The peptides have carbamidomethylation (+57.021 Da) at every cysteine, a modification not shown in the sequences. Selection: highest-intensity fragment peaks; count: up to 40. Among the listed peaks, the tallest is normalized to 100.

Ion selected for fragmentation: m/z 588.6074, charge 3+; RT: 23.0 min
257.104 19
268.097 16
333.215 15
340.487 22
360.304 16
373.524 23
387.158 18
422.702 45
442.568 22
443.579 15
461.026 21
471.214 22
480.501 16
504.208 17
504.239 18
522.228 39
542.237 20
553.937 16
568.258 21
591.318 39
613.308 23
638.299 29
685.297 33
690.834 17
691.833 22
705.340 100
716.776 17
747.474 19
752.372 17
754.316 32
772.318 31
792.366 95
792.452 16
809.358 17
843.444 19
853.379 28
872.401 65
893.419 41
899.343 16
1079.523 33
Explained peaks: 333.215 is y3 +SVK | 705.340 is y6 +DEQ | 792.366 is y7 +S | 893.419 is y8 +T | 1079.523 is y10 +SV | 522.228 is b5 | 685.297 is b6 +Y | 772.318 is b7 +S | 809.358 is b15++ | 754.316 is b7-H2O | 853.379 is b8-H2O
Proposed sequence: TEGPHYSVTSDEQSVK, 0.99
Error: -0.3 ppm
From protein: Nidogen 2 (nid2a, A0A8D0AUZ1)
Protein positions: 230-245

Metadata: The proteins were cleaved with trypsin. The spectra were recorded on timsTOF Pro.